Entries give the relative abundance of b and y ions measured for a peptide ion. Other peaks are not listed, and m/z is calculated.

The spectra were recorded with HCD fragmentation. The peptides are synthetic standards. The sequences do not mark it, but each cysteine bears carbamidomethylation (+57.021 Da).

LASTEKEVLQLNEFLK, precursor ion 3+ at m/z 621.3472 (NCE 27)
[147.113,64] (y1) | [185.128,352] (b2) | [260.197,40] (y2) | [272.160,34] (b3) | [373.208,5] (b4) |
[380.198,10] (b7++) | [382.221,23] (y6++) | [407.265,50] (y3) | [429.732,24] (b8++) | [446.250,45] (y7++) |
[486.274,23] (b9++) | [502.251,10] (b5) | [502.792,30] (y8++) | [536.308,50] (y4) | [550.303,31] (b10++) |
[606.845,6] (b11++) | [616.848,4] (y10++) | [630.346,9] (b6) | [650.351,204] (y5) | [680.895,73] (y11++) |
[728.388,26] (b13++) | [745.417,84] (y12++) | [759.388,79] (b7) | [763.435,317] (y6) | [795.940,103] (y13++) |
[801.922,4] (b14++) | [839.457,1000] (y14++) | [858.457,208] (b8) | [858.464,208] (b15++) | [874.975,368] (y15++) |
[891.493,271] (y7) | [971.541,76] (b9) | [1004.578,107] (y8) | [1099.599,29] (b10) | [1103.646,49] (y9) |
[1232.688,51] (y10) | [1360.783,6] (y11) | [1489.826,4] (y12) | [1602.837,5] (b14)

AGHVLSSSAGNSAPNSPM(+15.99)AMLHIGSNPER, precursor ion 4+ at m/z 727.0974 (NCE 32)
[129.066,138] (b2) | [175.119,390] (y1) | [266.125,318] (b3) | [365.193,409] (b4) | [401.214,134] (y3) |
[478.277,374] (b5) | [491.241,131] (b11++) | [534.757,278] (b12++) | [565.309,196] (b6) | [589.615,147] (y16+++) |
[602.289,193] (y5) | [613.294,101] (y17+++) | [652.341,107] (b7) | [659.311,896] (y6) | [719.339,523] (b16++) |
[734.855,471] (y13++) | [739.373,162] (b8) | [772.395,562] (y7) | [778.371,467] (y14++) | [810.410,269] (b9) |
[835.393,327] (y15++) | [867.432,338] (b10) | [883.919,1000] (y16++) | [909.454,503] (y8) | [919.438,133] (y17++) |
[1139.544,115] (b13)

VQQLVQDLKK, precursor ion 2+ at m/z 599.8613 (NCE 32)
[147.113,164] (y1) | [228.134,1000] (b2) | [275.208,176] (y2) | [356.193,411] (b3) | [365.727,16] (y6++) |
[388.292,206] (y3) | [422.269,26] (y7++) | [469.277,165] (b4) | [486.298,89] (y8++) | [503.319,178] (y4) |
[550.327,162] (y9++) | [568.345,42] (b5) | [631.377,321] (y5) | [696.404,8] (b6) | [730.446,556] (y6) |
[811.431,21] (b7) | [843.530,571] (y7) | [924.515,9] (b8) | [971.588,880] (y8) | [1052.610,3] (b9) |
[1099.647,25] (y9)

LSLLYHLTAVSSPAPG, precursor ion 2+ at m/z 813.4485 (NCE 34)
[173.092,1000] (y2) | [201.123,16] (b2) | [244.129,26] (y3) | [314.207,25] (b3) | [341.182,60] (y4) |
[427.292,14] (b4) | [428.214,19] (y5) | [471.276,3] (b8++) | [506.795,7] (b9++) | [515.246,9] (y6) |
[556.329,5] (b10++) | [590.355,13] (b5) | [599.845,2] (b11++) | [614.314,16] (y7) | [685.352,17] (y8) |
[727.406,115] (b14++) | [727.414,115] (b6) | [840.498,99] (b7) | [899.483,10] (y10) | [941.545,61] (b8) |
[1012.583,93] (b9) | [1111.651,107] (b10) | [1198.683,20] (b11) | [1285.715,21] (b12) | [1382.768,7] (b13) |
[1453.805,33] (b14)

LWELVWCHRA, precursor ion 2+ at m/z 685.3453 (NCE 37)
[246.156,126] (y2) | [300.171,777] (b2) | [365.166,60] (y5++) | [383.215,223] (y3) | [414.700,37] (y6++) |
[429.213,521] (b3) | [471.242,15] (y7++) | [542.297,59] (b4) | [543.246,396] (y4) | [729.325,1000] (y5) |
[828.393,661] (y6) | [941.477,599] (y7) | [1070.520,858] (y8) | [1256.599,61] (y9)

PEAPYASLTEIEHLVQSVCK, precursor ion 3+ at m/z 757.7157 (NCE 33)
[136.075,219] (imm. Y) | [147.113,265] (y1) | [227.103,766] (b2) | [298.140,645] (b3) | [307.143,1000] (y2) |
[406.212,119] (y3) | [493.244,365] (y4) | [621.302,341] (y5) | [720.371,686] (y6) | [721.869,255] (y12++) |
[778.411,323] (y13++) | [833.455,377] (y7) | [970.514,502] (y8) | [1099.556,571] (y9) | [1212.641,337] (y10) |
[1341.683,357] (y11) | [1442.731,516] (y12)

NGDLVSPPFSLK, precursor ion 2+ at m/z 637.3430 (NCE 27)
[147.113,21] (y1) | [172.072,273] (b2) | [260.197,14] (y2) | [287.099,537] (b3) | [344.705,7] (y6++) |
[347.229,33] (y3) | [388.221,4] (y7++) | [400.183,350] (b4) | [437.755,2] (y8++) | [494.297,7] (y4) |
[499.251,110] (b5) | [551.811,1] (y10++) | [580.322,1] (y11++) | [586.283,39] (b6) | [591.350,41] (y5) |
[688.403,454] (y6) | [775.435,1000] (y7) | [874.503,435] (y8) | [927.457,5] (b9) | [987.587,152] (y9) |
[1014.489,2] (b10) | [1102.614,44] (y10) | [1127.573,4] (b11) | [1159.636,8] (y11)

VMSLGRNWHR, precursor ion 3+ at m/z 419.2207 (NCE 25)
[175.119,56] (y1) | [231.116,43] (b2) | [312.178,6] (y2) | [318.148,7] (b3) | [413.215,52] (y6++) |
[469.757,42] (y7++) | [498.257,5] (y3) | [513.273,1000] (y8++) | [578.793,498] (y9++) | [612.300,5] (y4)

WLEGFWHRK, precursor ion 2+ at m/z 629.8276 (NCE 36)
[147.113,49] (y1) | [300.171,166] (b2) | [303.214,133] (y2) | [313.680,23] (y4++) | [387.214,23] (y5++) |
[415.725,94] (y6++) | [429.213,20] (b3) | [440.273,182] (y3) | [480.246,92] (y7++) | [536.788,108] (y8++) |
[626.352,256] (y4) | [773.421,121] (y5) | [830.442,627] (y6) | [959.485,1000] (y7) | [1072.569,340] (y8)